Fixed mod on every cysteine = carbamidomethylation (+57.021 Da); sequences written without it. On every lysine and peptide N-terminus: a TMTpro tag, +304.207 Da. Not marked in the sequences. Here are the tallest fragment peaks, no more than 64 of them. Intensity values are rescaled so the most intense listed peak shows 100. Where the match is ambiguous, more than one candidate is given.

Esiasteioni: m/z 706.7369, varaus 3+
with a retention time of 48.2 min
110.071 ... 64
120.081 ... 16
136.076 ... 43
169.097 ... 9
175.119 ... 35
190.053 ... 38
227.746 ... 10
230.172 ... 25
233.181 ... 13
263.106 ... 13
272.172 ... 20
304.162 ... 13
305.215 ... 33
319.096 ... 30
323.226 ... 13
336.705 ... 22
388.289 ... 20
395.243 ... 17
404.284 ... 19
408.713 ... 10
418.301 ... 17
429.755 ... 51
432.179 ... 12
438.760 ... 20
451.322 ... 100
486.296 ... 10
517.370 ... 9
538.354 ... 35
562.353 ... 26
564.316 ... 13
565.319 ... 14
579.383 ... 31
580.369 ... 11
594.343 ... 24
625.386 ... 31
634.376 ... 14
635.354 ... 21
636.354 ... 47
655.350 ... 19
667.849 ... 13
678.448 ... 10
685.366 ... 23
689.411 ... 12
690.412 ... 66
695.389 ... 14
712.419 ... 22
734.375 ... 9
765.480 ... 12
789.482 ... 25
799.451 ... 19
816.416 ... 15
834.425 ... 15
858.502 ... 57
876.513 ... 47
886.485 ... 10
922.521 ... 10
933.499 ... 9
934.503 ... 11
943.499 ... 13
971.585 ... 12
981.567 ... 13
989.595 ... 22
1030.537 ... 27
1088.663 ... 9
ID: LGSQVSLVSGSSSSSK (prob. 99%)
Elemental formula: C77[13C]14H158N20[15N]4O32
Theoretical neutral mass: 2117.1825 Da
Mass error: +3.0 ppm
Intensity explained: 40%
Cleavages seen: 14 of 15
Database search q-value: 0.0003
Protein: Protein KIBRA (WWC1, Q8IX03)
Species: Homo sapiens
Observed mass: 2117.189 Da
Residues the ladder does not order: G2-S3
Matched peaks:
110.071 ... 64 = ?
120.081 ... 16 = ?
136.076 ... 43 = ?
169.097 ... 9 = ?
175.119 ... 35 = ?
190.053 ... 38 = ?
227.746 ... 10 = ?
230.172 ... 25 = ?
233.181 ... 13 = ?
263.106 ... 13 = ?
272.172 ... 20 = ?
304.162 ... 13 = ?
305.215 ... 33 = intact tag
319.096 ... 30 = ?
323.226 ... 13 = ?
336.705 ... 22 = ?
388.289 ... 20 = ?
395.243 ... 17 = ?
404.284 ... 19 = ?
408.713 ... 10 = ?
418.301 ... 17 = b1
429.755 ... 51 = ?
432.179 ... 12 = ?
438.760 ... 20 = ?
451.322 ... 100 = y1
486.296 ... 10 = ?
517.370 ... 9 = ?
538.354 ... 35 = y2
562.353 ... 26 = b3
564.316 ... 13 = ?
565.319 ... 14 = ?
579.383 ... 31 = ?
580.369 ... 11 = ?
594.343 ... 24 = ?
625.386 ... 31 = y3
634.376 ... 14 = ?
635.354 ... 21 = ?
636.354 ... 47 = ?
655.350 ... 19 = ?
667.849 ... 13 = ?
678.448 ... 10 = ?
685.366 ... 23 = ?
689.411 ... 12 = ?
690.412 ... 66 = b4
695.389 ... 14 = y4-NH3
712.419 ... 22 = y4
734.375 ... 9 = ?
765.480 ... 12 = ?
789.482 ... 25 = b5
799.451 ... 19 = y5
816.416 ... 15 = ?
834.425 ... 15 = ?
858.502 ... 57 = b6-H2O
876.513 ... 47 = b6
886.485 ... 10 = y6
922.521 ... 10 = ?
933.499 ... 9 = ?
934.503 ... 11 = ?
943.499 ... 13 = y7
971.585 ... 12 = b7-H2O
981.567 ... 13 = ?
989.595 ... 22 = b7
1030.537 ... 27 = y8
1088.663 ... 9 = b8

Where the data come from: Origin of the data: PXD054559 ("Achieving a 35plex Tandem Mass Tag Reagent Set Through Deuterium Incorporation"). The sample was prepared from Homo sapiens. Sample details: material: cells. Proteolysis: trypsin. The technique used to fragment the peptides was HCD.